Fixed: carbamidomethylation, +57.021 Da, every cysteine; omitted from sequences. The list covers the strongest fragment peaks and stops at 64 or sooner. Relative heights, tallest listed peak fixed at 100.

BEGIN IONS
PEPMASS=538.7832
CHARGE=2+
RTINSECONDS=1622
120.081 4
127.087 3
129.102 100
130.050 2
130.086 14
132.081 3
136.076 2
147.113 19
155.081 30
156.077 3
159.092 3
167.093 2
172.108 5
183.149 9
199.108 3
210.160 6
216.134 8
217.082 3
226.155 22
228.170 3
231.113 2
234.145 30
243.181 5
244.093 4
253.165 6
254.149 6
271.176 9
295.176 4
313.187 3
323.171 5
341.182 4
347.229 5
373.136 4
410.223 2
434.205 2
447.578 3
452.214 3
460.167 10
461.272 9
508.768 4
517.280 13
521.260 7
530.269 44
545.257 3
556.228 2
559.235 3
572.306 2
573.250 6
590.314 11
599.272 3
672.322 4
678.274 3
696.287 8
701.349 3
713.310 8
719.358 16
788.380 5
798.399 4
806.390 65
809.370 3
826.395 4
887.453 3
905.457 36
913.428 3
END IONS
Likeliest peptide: [Carbamyl]-KVSEENISK - 0.90
Modified residues: carbamylation on the N-terminus; Molecular formula: C44H77N13O18; Calculated monoisotopic mass: 1075.5510 Da; Matched intensity: 71%; Bond coverage: 8 of 8; From protein: Venom dipeptidyl peptidase 4 (LOC113501552, A0A7E5WD01); Position in protein: 355-363; Species: Trichoplusia ni; Precursor neutral mass: 1075.552 Da
Interpreted peaks:
y1-H2O	129.10
y1-NH3	130.09
y1	147.11
b1	172.11
y2-H2O	216.13
int. SE	217.08
y2	234.15
a2	243.18
int. EN	244.09
b2-H2O	253.17
b2-NH3	254.15
b2	271.18
b3-NH3	341.18
y3	347.23
int. EEN	373.14
int. SEEN	460.17
y4	461.27
p-NH3^2	530.27
y5-H2O	572.31
y5	590.31
b5-NH3	599.27
y6-H2O	701.35
b6-NH3	713.31
y6	719.36
y7-H2O	788.38
y7	806.39
b7-NH3	826.40
y8-H2O	887.45
y8	905.46
b8-NH3	913.43

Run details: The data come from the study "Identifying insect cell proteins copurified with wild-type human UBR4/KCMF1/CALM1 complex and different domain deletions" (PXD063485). The origin of the sample is Trichoplusia ni. Sample details: strain: High Five cells; material: purified recombinant human UBR4/KCMF1/CALM1 complex with copurified insect proteins; extract: HisTrap affinity and size-exclusion purification. Cleavage enzyme: trypsin. Which instrument and fragmentation? Orbitrap Exploris 480 and HCD.